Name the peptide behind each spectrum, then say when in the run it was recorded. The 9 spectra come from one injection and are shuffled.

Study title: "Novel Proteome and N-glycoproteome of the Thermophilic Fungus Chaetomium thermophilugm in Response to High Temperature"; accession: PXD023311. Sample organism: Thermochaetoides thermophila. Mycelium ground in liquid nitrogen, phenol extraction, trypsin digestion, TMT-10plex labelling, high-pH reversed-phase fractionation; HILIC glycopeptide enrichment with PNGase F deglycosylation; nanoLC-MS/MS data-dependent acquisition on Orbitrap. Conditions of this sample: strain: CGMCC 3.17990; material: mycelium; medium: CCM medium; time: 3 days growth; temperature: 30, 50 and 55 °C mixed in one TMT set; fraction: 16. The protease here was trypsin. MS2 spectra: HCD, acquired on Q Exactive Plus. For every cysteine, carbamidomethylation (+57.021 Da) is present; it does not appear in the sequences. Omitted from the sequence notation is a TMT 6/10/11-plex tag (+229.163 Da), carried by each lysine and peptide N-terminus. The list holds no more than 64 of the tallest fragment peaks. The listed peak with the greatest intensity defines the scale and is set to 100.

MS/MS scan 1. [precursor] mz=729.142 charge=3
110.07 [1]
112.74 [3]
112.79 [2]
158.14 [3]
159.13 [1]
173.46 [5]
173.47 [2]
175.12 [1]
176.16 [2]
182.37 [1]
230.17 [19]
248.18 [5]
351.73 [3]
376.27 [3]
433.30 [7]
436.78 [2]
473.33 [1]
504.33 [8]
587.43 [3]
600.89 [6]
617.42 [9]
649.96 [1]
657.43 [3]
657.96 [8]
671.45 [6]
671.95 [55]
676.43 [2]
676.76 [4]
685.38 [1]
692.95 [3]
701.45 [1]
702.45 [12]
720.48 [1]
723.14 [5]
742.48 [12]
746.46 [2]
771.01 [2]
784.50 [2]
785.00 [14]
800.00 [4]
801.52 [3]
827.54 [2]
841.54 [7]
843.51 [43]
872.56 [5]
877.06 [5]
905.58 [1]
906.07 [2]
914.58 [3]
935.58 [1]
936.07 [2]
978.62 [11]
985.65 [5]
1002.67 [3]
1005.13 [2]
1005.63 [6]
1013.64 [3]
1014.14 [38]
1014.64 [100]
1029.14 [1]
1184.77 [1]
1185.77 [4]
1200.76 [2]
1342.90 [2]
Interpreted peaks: 376.27 y1 +K, 433.30 y2 +G, 504.33 y3 +A, 617.42 y4 +L, 746.46 y5 +E, 843.51 y6 +P, 1200.76 y7 +K, 600.89 y7^2, 657.43 y8^2 +L, 692.95 y9^2 +A, 742.48 y10^2 +V, 800.00 y11^2 +D, 587.43 b1 +K, 702.45 b2 +D, 351.73 b2^2, 801.52 b3 +V, 872.56 b4 +A, 436.78 b4^2, 985.65 b5 +L, 1342.90 b6 +K, 671.95 b6^2, 720.48 b7^2 +P, 785.00 b8^2 +E, 841.54 b9^2 +L, 877.06 b10^2 +A, 905.58 b11^2 +G, 784.50 b3-NH3, 723.14 parent-H2O^3, 230.17 cleaved tag
Best candidate: KDVALKPELAGK - 99%
Retention time: 17.7 min

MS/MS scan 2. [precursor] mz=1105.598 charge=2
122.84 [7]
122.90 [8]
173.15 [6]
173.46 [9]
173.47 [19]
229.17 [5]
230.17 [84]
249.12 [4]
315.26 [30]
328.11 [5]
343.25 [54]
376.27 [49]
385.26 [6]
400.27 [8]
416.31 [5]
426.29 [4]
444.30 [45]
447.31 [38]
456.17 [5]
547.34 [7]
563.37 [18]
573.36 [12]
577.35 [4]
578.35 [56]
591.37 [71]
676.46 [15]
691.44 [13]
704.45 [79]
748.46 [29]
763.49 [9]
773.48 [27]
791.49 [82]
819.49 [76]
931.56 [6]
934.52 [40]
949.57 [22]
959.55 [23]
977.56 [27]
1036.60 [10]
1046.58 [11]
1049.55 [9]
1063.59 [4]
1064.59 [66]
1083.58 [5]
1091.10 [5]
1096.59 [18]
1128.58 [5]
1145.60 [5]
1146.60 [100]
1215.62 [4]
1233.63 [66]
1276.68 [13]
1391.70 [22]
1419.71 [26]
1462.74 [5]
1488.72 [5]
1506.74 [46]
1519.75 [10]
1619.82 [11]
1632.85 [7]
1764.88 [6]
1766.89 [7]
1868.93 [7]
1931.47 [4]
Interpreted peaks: 376.27 y1 +K, 447.31 y2 +A, 578.35 y3 +M, 691.44 y4 +I, 748.46 y5 +G, 819.49 y6 +A, 934.52 y7 +D, 1049.55 y8 +D, 1146.60 y9 +P, 1233.63 y10 +S, 1419.71 y11 +W, 1506.74 y12 +S, 1619.82 y13 +L, 1766.89 y14 +F, 343.25 b1 +I, 444.30 b2 +T, 591.37 b3 +F, 704.45 b4 +L, 791.49 b5 +S, 977.56 b6 +W, 1064.59 b7 +S, 1276.68 b9 +PD, 1391.70 b10 +D, 1462.74 b11 +A, 1519.75 b12 +G, 1632.85 b13 +I, 1128.58 y9-H2O, 1215.62 y10-H2O, 1488.72 y12-H2O, 426.29 b2-H2O, 573.36 b3-H2O, 773.48 b5-H2O, 959.55 b6-H2O, 1046.58 b7-H2O, 315.26 a1, 416.31 a2, 563.37 a3, 676.46 a4, 763.49 a5, 949.57 a6, 1036.60 a7, 1096.59 parent-H2O^2, 249.12 TF internal, 328.11 PDD internal, 456.17 PDDAG internal, 230.17 cleaved tag
Best candidate: ITFLSWSPDDAGIMAK - 99%
Retention time: 34.2 min

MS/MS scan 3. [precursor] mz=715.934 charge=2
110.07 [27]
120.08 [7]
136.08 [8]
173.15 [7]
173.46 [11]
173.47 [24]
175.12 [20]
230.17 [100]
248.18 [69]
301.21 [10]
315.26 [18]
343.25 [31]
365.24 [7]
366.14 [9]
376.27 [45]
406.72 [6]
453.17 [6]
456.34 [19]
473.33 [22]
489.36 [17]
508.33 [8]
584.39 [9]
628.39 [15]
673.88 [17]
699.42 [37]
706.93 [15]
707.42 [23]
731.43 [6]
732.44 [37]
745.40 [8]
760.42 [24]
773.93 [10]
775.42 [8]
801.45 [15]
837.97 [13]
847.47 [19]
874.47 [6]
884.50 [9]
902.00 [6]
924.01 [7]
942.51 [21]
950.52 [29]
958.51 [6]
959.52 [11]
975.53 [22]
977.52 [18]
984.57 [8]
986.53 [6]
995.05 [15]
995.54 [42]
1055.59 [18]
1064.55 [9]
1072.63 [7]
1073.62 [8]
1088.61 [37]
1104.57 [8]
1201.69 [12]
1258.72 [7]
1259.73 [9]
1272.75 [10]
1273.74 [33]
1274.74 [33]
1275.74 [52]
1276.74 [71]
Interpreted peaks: 376.27 y1 +K, 489.36 y2 +L, 732.44 y4 +NE, 847.47 y5 +D, 975.53 y6 +Q, 1088.61 y7 +L, 343.25 b1 +L, 456.34 b2 +L, 584.39 b3 +Q, 699.42 b4 +D, 942.51 b6 +NE, 1055.59 b7 +L, 958.51 y6-NH3, 315.26 a1, 706.93 parent-H2O^2, 707.42 parent-NH3^2, 230.17 cleaved tag
Best candidate: LLQDNELK - 99%
Retention time: 22.2 min

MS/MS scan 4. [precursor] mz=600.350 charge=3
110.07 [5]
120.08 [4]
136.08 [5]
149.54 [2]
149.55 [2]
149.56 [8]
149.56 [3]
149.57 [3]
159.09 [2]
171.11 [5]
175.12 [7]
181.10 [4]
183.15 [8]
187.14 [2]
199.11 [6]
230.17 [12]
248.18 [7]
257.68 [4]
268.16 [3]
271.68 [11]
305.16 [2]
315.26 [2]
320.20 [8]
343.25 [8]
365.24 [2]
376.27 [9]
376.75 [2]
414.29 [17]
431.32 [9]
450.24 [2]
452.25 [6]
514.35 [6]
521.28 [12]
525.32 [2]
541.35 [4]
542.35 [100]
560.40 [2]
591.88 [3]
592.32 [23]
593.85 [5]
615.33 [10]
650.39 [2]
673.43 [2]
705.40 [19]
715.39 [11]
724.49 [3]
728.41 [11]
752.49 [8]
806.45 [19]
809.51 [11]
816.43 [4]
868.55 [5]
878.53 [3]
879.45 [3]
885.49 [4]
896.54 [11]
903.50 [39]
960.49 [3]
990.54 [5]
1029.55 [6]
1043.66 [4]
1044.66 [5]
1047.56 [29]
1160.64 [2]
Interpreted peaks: 175.12 y1 +R, 450.24 y3 +QF, 521.28 y4 +A, 592.32 y5 +A, 705.40 y6 +L, 806.45 y7 +T, 903.50 y8 +P, 452.25 y8^2, 990.54 y9 +S, 1047.56 y10 +G, 1160.64 y11 +L, 343.25 b1 +L, 414.29 b2 +A, 542.35 b3 +Q, 752.49 b5 +PL, 809.51 b6 +G, 896.54 b7 +S, 305.16 y2-NH3, 885.49 y8-H2O, 1029.55 y10-H2O, 525.32 b3-NH3, 878.53 b7-H2O, 315.26 a1, 514.35 a3, 724.49 a5, 868.55 a7, 171.11 LG internal, 181.10 PT-H2O internal, 199.11 PT internal, 268.16 PLG internal, 120.08 F immonium, 230.17 cleaved tag
Best candidate: LAQPLGSPTLAAQFR - 99%
Retention time: 26.3 min

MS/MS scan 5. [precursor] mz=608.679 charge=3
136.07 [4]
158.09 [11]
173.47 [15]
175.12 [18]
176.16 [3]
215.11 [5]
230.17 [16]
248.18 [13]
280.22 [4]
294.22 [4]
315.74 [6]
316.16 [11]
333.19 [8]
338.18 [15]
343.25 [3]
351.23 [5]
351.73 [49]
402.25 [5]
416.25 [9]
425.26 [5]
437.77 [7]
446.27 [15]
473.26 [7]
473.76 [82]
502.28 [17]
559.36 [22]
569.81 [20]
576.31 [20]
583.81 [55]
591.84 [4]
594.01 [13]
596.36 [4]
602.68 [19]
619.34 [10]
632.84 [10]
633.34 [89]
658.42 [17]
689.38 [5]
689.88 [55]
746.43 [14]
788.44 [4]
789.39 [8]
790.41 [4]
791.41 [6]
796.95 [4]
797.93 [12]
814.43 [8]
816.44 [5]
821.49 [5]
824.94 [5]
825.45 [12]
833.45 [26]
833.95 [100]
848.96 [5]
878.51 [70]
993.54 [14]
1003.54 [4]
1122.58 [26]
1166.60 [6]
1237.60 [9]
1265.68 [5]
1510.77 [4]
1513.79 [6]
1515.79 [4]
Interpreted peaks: 175.12 y1 +R, 333.19 y3 +TG, 446.27 y4 +I, 559.36 y5 +I, 658.42 y6 +V, 821.49 y7 +Y, 878.51 y8 +G, 993.54 y9 +D, 1122.58 y10 +E, 1237.60 y11 +D, 294.22 b1^2 +K, 351.73 b2^2 +D, 416.25 b3^2 +E, 473.76 b4^2 +D, 1003.54 b5 +G, 502.28 b5^2, 1166.60 b6 +Y, 583.81 b6^2, 1265.68 b7 +V, 633.34 b7^2, 689.88 b8^2 +I, 746.43 b9^2 +I, 796.95 b10^2 +T, 158.09 y1-NH3, 215.11 y2-NH3, 316.16 y3-NH3, 788.44 b10-NH3^2, 602.68 parent-H2O^3, 136.07 Y immonium, 230.17 cleaved tag
Best candidate: KDEDGYVIITGR - 99%
Retention time: 18.3 min

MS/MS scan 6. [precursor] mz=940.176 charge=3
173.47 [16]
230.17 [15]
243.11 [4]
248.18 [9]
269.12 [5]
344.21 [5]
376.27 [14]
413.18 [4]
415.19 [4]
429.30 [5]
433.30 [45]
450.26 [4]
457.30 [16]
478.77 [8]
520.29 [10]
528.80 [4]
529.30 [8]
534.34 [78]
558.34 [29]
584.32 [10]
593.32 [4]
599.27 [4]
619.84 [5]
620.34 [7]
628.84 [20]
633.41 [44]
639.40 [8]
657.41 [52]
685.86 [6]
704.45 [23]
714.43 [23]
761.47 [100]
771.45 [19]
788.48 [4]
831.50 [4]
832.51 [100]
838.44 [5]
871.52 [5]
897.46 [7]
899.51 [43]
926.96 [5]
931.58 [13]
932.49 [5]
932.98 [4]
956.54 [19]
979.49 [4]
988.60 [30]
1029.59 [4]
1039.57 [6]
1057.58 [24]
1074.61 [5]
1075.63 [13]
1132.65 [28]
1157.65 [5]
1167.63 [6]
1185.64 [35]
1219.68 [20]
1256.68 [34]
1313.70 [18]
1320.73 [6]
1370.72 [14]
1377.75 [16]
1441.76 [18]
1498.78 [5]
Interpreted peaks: 376.27 y1 +K, 433.30 y2 +G, 534.34 y3 +T, 633.41 y4 +V, 704.45 y5 +A, 761.47 y6 +G, 832.51 y7 +A, 931.58 y8 +V, 988.60 y9 +G, 1075.63 y10 +S, 1132.65 y11 +G, 1219.68 y12 +S, 1320.73 y13 +T, 1377.75 y14 +G, 344.21 b1 +N, 457.30 b2 +I, 558.34 b3 +T, 657.41 b4 +V, 714.43 b5 +G, 771.45 b6 +G, 899.51 b7 +Q, 956.54 b8 +G, 1057.58 b9 +T, 1185.64 b10 +Q, 1256.68 b11 +A, 1313.70 b12 +G, 1370.72 b13 +G, 1441.76 b14 +A, 1498.78 b15 +G, 639.40 b4-H2O, 1039.57 b9-H2O, 1167.63 b10-H2O, 429.30 a2, 871.52 a7, 1029.59 a9, 1157.65 a10, 243.11 GGQ internal, 415.19 QGTQ internal, 230.17 cleaved tag
Best candidate: NITVGGQGTQAGGAGTSGSGVAGAVTGK - 99%
Retention time: 18.7 min

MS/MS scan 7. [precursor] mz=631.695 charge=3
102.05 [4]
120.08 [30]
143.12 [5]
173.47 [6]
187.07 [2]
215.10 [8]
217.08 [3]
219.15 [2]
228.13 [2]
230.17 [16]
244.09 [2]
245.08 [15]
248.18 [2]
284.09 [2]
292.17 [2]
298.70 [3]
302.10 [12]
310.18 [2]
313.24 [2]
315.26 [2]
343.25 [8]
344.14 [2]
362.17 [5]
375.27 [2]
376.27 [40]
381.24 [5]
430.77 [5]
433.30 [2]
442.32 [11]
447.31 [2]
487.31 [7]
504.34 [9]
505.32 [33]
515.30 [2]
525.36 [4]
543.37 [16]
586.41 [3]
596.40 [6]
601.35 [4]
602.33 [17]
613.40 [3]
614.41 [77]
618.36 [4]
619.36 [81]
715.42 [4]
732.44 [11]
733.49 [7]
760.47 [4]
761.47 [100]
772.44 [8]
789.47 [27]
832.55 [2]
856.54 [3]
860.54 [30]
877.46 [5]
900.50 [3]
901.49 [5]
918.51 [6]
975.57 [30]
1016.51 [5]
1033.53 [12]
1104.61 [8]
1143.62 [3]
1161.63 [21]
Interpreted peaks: 376.27 y1 +K, 505.32 y2 +E, 619.36 y3 +N, 310.18 y3^2, 732.44 y4 +L, 789.47 y5 +G, 918.51 y6 +E, 1033.53 y7 +D, 343.25 b1 +I, 442.32 b2 +V, 543.37 b3 +T, 614.41 b4 +A, 761.47 b5 +F, 860.54 b6 +V, 975.57 b7 +D, 1104.61 b8 +E, 1161.63 b9 +G, 487.31 y2-H2O, 601.35 y3-H2O, 602.33 y3-NH3, 715.42 y4-NH3, 772.44 y5-NH3, 900.50 y6-H2O, 901.49 y6-NH3, 1016.51 y7-NH3, 525.36 b3-H2O, 596.40 b4-H2O, 1143.62 b9-H2O, 315.26 a1, 586.41 a4, 832.55 a6, 187.07 EG internal, 215.10 VD internal, 217.08 DE-CO internal, 228.13 LN internal, 244.09 NE internal, 245.08 DE internal, 284.09 DEG-H2O internal, 302.10 DEG internal, 344.14 VDE internal, 362.17 FVD internal, 102.05 E immonium, 120.08 F immonium, 230.17 cleaved tag
Best candidate: IVTAFVDEGLNEK - 99%
Retention time: 31.9 min

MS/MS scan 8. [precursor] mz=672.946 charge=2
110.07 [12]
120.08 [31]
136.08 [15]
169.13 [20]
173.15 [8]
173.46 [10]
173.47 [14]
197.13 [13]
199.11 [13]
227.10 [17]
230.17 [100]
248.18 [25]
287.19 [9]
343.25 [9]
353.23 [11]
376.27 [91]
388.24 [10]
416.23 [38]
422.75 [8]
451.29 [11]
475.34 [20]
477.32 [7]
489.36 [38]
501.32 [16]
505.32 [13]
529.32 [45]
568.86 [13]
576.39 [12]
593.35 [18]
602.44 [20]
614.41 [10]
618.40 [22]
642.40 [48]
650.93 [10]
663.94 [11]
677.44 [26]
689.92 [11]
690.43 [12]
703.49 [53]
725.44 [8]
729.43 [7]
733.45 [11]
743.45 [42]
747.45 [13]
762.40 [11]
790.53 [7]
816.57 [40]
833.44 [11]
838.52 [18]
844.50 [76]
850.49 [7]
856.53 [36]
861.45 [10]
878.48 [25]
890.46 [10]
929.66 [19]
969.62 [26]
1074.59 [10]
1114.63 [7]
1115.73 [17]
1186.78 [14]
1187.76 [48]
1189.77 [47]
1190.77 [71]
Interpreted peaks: 376.27 y1 +K, 489.36 y2 +L, 602.44 y3 +I, 703.49 y4 +T, 816.57 y5 +I, 929.66 y6 +I, 287.19 b1 +G, 416.23 b2 +E, 529.32 b3 +I, 642.40 b4 +I, 743.45 b5 +T, 856.53 b6 +I, 969.62 b7 +L, 725.44 b5-H2O, 838.52 b6-H2O, 388.24 a2, 501.32 a3, 614.41 a4, 663.94 parent-H2O^2, 230.17 cleaved tag
Best candidate: GEIITILK - 99%
Retention time: 28.0 min

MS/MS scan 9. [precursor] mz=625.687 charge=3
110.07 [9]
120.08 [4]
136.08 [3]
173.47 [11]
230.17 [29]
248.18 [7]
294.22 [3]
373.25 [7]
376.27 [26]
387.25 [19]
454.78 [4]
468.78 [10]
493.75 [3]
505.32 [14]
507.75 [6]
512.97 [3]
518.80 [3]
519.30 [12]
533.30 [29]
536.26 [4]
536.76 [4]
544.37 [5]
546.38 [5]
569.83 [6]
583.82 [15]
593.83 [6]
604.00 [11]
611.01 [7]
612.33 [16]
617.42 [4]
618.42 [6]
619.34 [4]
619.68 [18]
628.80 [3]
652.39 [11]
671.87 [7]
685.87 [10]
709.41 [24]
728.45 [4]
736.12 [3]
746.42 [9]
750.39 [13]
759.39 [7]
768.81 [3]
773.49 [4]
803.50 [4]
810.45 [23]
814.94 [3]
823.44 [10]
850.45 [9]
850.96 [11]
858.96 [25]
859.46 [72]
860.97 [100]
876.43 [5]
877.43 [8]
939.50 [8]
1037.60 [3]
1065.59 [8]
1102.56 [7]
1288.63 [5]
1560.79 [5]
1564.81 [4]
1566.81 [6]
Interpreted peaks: 376.27 y1 +K, 505.32 y2 +E, 652.39 y3 +F, 709.41 y4 +G, 810.45 y5 +T, 939.50 y6 +E, 1102.56 y7 +Y, 1288.63 y9 +GE, 294.22 b1^2 +K, 773.49 b3 +GE, 387.25 b3^2, 468.78 b4^2 +Y, 1065.59 b5 +E, 533.30 b5^2, 583.82 b6^2 +T, 612.33 b7^2 +G, 685.87 b8^2 +F, 750.39 b9^2 +E, 1037.60 a5, 619.68 parent-H2O^3, 120.08 F immonium, 136.08 Y immonium, 230.17 cleaved tag
Best candidate: KGEYETGFEK - 99%
Retention time: 15.9 min